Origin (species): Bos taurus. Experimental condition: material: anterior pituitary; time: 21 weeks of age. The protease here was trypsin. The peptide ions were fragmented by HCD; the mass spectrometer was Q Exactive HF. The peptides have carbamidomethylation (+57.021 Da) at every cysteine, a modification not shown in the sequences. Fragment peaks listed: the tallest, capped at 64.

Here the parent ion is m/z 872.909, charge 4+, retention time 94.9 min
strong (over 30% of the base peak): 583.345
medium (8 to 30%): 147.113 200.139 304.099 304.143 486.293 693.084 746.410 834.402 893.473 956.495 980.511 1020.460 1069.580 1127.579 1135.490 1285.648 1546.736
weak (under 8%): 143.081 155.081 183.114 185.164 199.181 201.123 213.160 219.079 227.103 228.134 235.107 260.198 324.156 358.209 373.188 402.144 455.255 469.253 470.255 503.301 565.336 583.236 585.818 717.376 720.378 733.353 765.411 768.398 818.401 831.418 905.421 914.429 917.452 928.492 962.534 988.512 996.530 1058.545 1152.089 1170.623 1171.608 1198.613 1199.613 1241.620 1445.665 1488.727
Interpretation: NLSQILSDREEIAHNMQCTLDDATDDWGIK
ID confidence: 90%
Elemental formula: C145H230N42O54S2 | Calculated monoisotopic mass: 3487.5984 Da | Intensity explained: 18% | Bond coverage: 9 of 29 | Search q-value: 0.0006 | Species: Bos taurus | Observed mass: 3487.607 Da
Matched peaks: 200.139 is a2 | 147.113 is y1 | 1285.648 is b11 | 834.402 is y7 | 1135.490 is y10 | 1020.460 is y9 | 228.134 is b2 | 260.198 is y2 | 917.452 is b16-18^2+ | 733.353 is y6 | 503.301 is y4